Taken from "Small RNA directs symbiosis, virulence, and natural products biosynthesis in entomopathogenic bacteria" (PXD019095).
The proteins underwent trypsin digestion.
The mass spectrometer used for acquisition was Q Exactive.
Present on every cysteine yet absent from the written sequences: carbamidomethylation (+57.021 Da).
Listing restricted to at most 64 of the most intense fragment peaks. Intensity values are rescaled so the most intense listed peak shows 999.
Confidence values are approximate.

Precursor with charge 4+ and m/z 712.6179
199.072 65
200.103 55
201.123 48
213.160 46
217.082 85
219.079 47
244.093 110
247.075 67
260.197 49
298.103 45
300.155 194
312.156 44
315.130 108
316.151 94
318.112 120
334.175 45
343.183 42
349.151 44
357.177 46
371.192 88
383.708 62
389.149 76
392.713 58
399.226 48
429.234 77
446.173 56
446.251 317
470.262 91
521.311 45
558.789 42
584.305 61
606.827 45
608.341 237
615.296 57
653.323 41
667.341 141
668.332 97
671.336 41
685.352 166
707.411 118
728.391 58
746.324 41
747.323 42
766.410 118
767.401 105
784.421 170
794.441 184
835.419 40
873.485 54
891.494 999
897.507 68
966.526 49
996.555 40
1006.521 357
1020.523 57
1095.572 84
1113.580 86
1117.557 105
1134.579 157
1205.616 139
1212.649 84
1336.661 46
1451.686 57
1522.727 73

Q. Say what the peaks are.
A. 260.197 = y2 +IK | 521.311 = y4 +NF | 608.341 = y5 +S | 707.411 = y6 +V | 794.441 = y7 +S | 891.494 = y8 +P | 446.251 = y8++ | 1006.521 = y9 +D | 1134.579 = y10 +Q | 1205.616 = y11 +A | 1336.661 = y12 +M | 1451.686 = y13 +D | 1522.727 = y14 +A | 300.155 = b3 +IAD | 371.192 = b4 +A | 470.262 = b5 +V | 584.305 = b6 +N | 685.352 = b7 +T | 784.421 = b8 +V | 897.507 = b9 +L | 1113.580 = b11 +SE | 1212.649 = b12 +V | 873.485 = y8-H2O | 1117.557 = y10-NH3 | 558.789 = y10-H2O++ | 667.341 = b7-H2O | 668.332 = b7-NH3 | 766.410 = b8-H2O | 767.401 = b8-NH3 | 966.526 = b10-H2O | 1095.572 = b11-H2O | 199.072 = SE-H2O internal | 200.103 = AQ internal | 201.123 = TV internal | 213.160 = VL internal | 217.082 = SE internal | 219.079 = DM-CO internal | 244.093 = QD internal | 247.075 = DM internal | 315.130 = AQD internal | 316.151 = SEV internal | 318.112 = ADM internal | 349.151 = SNF internal | 357.177 = ADAV internal | 389.149 = ADMA internal | 399.226 = VIAD internal | 429.234 = VLSE internal | 446.173 = DMAQ internal

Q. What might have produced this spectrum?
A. IADAVNTVLSEVIADMAQDPSVSNFIK
Reliability: 0.99

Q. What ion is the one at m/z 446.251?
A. You are looking at y8++ at m/z 446.251, which corresponds to the last 8 residues (PSVSNFIK), charge 2+.

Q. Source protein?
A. Lipoprotein (GPY51_11055, A0A6L9JKN6), residues 162 to 188.

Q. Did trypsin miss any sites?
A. Count: 0.